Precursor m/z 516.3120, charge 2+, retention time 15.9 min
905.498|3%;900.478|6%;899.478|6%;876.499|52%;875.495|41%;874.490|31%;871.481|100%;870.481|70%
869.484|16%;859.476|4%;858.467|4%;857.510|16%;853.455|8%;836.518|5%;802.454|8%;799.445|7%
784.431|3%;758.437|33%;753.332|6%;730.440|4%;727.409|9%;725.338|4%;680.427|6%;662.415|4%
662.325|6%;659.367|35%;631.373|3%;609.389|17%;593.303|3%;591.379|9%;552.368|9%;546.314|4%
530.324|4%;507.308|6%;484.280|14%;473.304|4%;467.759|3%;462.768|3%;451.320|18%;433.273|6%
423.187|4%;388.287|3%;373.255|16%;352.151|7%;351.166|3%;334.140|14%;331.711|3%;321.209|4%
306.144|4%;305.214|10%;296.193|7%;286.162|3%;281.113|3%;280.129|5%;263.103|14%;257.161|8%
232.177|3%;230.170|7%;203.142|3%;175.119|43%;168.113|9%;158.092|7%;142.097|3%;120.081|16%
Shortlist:
* [TMTpro]-PAGEVVR (90%)
Elemental formula: C39[13C]7H79N11[15N]2O13
Calculated mass: 1030.6096 Da
Precursor mass error: -0.1 ppm
Species: Mus musculus
Measured neutral mass: 1030.609 Da
Stretches of unproven order: P1-A2
Labelled peaks:
905.498|3% "none";900.478|6% "none";899.478|6% "none";876.499|52% "none";875.495|41% "none";874.490|31% "none";871.481|100% "none";870.481|70% "none"
869.484|16% "none";859.476|4% "none";858.467|4% "none";857.510|16% "b6+";853.455|8% "none";836.518|5% "none";802.454|8% "none";799.445|7% "none"
784.431|3% "none";758.437|33% "b5+";753.332|6% "none";730.440|4% "a5+";727.409|9% "none";725.338|4% "none";680.427|6% "none";662.415|4% "none"
662.325|6% "none";659.367|35% "b4+";631.373|3% "a4+";609.389|17% "none";593.303|3% "none";591.379|9% "none";552.368|9% "none";546.314|4% "none"
530.324|4% "b3+";507.308|6% "precursor-H2O++";484.280|14% "none";473.304|4% "b2+";467.759|3% "none";462.768|3% "none";451.320|18% "none";433.273|6% "none"
423.187|4% "none";388.287|3% "none";373.255|16% "y3+";352.151|7% "none";351.166|3% "none";334.140|14% "none";331.711|3% "none";321.209|4% "none"
306.144|4% "none";305.214|10% "intact tag";296.193|7% "none";286.162|3% "none";281.113|3% "none";280.129|5% "none";263.103|14% "none";257.161|8% "y2-NH3+"
232.177|3% "none";230.170|7% "none";203.142|3% "none";175.119|43% "y1+";168.113|9% "none";158.092|7% "y1-NH3+";142.097|3% "none";120.081|16% "none"

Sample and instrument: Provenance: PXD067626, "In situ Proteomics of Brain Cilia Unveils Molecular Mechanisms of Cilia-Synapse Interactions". Species of origin: Mus musculus. Sample details: extract: streptavidin-enriched biotinylated proteins; fraction: fraction 4. Protease for the digest: trypsin. The fragmentation method was HCD.